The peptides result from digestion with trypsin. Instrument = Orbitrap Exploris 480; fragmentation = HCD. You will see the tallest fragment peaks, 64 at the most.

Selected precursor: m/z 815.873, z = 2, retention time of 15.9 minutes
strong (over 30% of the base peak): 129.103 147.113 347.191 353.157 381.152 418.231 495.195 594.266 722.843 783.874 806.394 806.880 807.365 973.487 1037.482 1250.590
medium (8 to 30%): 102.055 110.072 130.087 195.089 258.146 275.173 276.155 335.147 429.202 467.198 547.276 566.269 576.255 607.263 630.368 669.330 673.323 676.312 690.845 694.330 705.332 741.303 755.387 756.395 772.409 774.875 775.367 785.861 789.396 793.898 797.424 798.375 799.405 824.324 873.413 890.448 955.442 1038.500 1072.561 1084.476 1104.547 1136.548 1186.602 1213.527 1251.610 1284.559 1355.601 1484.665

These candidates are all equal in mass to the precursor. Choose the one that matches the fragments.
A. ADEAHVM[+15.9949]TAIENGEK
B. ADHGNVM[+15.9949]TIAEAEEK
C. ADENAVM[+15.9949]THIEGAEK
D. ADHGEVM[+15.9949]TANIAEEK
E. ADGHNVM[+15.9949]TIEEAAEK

The answer is E.

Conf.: 99%
Peak identities:
- y1, 147.113
- y2, 276.155
- y3, 347.191
- y4, 418.231
- y5, 547.276
- y6, 676.312
- y7, 789.396
- y8, 890.448
- y9, 1037.482
- y10, 1136.548
- y11, 1250.590
- y12++, 694.330
- y13++, 722.843
- b4, 381.152
- b5, 495.195
- b6, 594.266
- b7, 741.303
- b9, 955.442
- b10, 1084.476
- b11, 1213.527
- b11++, 607.263
- b12, 1284.559
- b13, 1355.601
- y1-H2O, 129.103
- y1-NH3, 130.087
- y2-H2O, 258.146
- y8-NH3, 873.413
- y9-CH4SO, 973.487
- y10-CH4SO, 1072.561
- y11-CH4SO, 1186.602
- y13-CH4SO++, 690.845
- b6-H2O, 576.255
- b8-H2O, 824.324
- a4, 353.157
- a5, 467.198
- a6, 566.269
- precursor-CH4SO++, 783.874
- precursor-H2O++, 806.880
- precursor-NH3++, 807.365
- GH internal, 195.089
- imm E, 102.055
- imm H, 110.072